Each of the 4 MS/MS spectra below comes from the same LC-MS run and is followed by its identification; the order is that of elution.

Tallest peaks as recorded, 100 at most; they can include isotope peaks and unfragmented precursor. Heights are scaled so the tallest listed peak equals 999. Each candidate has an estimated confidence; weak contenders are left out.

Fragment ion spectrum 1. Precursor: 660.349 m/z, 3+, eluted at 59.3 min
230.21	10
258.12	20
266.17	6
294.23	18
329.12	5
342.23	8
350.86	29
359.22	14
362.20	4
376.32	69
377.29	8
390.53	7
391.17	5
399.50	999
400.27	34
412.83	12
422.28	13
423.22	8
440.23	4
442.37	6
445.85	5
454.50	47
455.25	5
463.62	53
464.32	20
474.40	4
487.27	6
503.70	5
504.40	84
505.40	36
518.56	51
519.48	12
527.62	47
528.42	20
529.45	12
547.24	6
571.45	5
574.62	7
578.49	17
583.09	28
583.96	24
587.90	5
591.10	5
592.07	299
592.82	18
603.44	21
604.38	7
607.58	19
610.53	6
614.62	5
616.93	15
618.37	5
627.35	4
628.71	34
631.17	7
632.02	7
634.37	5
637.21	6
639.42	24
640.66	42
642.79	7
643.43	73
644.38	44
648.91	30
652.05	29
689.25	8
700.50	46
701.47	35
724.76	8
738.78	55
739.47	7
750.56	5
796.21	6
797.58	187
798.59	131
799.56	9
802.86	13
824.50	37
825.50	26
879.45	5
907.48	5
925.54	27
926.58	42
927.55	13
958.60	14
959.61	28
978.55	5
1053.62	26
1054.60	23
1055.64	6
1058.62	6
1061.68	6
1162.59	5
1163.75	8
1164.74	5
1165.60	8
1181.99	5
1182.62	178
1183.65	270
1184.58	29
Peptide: [TMT6plex]-GEMNYTQEPPVQK[TMT6plex] (almost certain, 99%)
Residues the ladder does not order: G1-Y5
Fragment annotation: 350.86 y4++, 376.32 y1, 377.29 y1 isotope, 399.50 y5++, 504.40 y2, 505.40 y2 isotope, 592.07 b8++, 603.44 y3, 604.38 y3 isotope, 643.43 b4-H2O, 700.50 y4, 797.58 y5, 824.50 b5, 825.50 b5 isotope, 925.54 b6, 926.58 y6, 927.55 y6 isotope, 1053.62 b7, 1182.62 b8

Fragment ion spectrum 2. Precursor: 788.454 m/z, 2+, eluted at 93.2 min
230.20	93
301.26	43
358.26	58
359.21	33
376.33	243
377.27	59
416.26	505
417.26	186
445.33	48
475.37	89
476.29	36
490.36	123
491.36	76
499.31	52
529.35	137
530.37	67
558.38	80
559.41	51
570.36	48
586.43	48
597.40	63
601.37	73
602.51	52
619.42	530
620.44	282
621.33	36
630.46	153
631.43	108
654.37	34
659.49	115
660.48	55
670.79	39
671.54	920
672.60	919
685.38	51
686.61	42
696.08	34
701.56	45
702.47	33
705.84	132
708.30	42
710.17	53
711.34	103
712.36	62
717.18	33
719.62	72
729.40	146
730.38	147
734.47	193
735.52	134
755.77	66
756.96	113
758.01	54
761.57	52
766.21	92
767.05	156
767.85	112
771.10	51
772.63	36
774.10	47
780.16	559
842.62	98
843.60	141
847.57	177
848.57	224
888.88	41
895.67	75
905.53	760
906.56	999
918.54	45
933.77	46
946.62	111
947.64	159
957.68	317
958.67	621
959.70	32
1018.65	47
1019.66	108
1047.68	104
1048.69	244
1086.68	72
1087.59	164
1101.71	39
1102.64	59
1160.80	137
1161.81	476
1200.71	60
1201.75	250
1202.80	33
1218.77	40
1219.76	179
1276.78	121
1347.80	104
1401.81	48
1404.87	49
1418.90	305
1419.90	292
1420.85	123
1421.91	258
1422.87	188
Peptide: [TMT6plex]-ADLTVLDENK[TMT6plex] (almost certain, 99%)
Residues the ladder does not order: none
Fragment annotation: 301.26 b1, 358.26 y1-H2O, 376.33 y1, 377.27 y1 isotope, 416.26 b2, 417.26 b2 isotope, 490.36 y2, 529.35 b3, 601.37 y3-H2O, 619.42 y3, 620.44 y3 isotope, 630.46 b4, 729.40 b5, 734.47 y4, 842.62 b6, 847.57 y5, 946.62 y6, 957.68 b7, 1047.68 y7, 1086.68 b8, 1160.80 y8, 1200.71 b9

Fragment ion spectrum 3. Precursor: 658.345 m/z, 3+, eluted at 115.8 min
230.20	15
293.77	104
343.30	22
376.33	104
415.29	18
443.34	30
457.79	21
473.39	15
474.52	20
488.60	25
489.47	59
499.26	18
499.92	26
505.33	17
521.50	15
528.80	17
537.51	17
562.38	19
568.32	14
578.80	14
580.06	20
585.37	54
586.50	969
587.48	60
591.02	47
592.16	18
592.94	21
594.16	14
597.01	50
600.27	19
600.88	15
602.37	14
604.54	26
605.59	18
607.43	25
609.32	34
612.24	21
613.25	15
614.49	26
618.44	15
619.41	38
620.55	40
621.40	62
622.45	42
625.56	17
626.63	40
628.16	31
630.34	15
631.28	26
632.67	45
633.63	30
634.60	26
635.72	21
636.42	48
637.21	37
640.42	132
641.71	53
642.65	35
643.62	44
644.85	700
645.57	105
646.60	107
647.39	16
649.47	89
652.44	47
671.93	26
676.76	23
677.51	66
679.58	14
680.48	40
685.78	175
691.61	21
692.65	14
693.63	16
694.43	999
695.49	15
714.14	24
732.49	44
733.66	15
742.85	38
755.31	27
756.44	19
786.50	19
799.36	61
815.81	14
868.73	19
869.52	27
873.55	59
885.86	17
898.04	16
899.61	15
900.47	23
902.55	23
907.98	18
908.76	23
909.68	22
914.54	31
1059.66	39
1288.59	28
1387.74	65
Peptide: [TMT6plex]-DC[Carbamidomethyl]SYFNSNAVPLK[TMT6plex] (almost certain, 99%)
Residues the ladder does not order: D1-S3, N6-N8
Fragment annotation: 293.77 y3++, 343.30 y4++, 376.33 y1, 489.47 y2, 586.50 y3, 587.48 y3 isotope, 609.32 b8++, 644.85 b9++, 691.61 y10++, 694.43 b10++, 755.31 b4, 902.55 b5, 1288.59 b9, 1387.74 b10

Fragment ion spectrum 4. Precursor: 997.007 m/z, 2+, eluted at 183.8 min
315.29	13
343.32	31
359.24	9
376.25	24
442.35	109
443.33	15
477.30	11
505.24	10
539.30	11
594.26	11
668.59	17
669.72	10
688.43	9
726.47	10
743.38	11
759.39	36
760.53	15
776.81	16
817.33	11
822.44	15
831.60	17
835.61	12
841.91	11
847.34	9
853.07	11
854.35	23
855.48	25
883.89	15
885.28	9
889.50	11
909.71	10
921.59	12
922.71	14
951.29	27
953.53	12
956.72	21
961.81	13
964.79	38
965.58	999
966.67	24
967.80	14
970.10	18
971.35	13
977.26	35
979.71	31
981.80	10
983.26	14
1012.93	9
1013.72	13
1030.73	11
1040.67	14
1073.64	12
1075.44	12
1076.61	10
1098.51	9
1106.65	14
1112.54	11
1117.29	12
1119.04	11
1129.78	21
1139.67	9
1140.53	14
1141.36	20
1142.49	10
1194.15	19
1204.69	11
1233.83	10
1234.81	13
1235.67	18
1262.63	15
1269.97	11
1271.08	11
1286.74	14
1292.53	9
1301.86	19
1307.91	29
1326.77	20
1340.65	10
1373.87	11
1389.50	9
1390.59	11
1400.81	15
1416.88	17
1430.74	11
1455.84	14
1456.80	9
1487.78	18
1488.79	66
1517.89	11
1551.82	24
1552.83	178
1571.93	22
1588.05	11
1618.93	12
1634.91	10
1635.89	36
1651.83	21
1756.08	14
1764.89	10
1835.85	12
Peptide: [TMT6plex]-IVPEGEWGQFM[Oxidation]DALR (highly likely, 90%)
Residues the ladder does not order: P3-E6, W7-R15
Fragment annotation: 343.32 b1, 442.35 b2, 443.33 b2 isotope, 854.35 b6, 1551.82 y13

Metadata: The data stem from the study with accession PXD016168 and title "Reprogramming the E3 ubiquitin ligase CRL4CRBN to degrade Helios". organism=Homo sapiens. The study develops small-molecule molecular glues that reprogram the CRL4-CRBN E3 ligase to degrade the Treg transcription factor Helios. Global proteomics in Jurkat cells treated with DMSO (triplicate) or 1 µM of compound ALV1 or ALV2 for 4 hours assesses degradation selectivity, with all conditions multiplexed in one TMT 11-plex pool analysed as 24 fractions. The sample: run type: fraction series; strain: Jurkat; material: cells; health: T-cell acute lymphoblastic leukemia cell line; time: 4 hours; tmt channels: vehicle (DMSO) x3, ALV1 1 µM, ALV2 1 µM; fraction: 17. Enzymatic digestion was performed using trypsin. Spectra from Orbitrap Fusion Lumos, fragmentation method CID. Fragment tolerance: 0.5 m/z.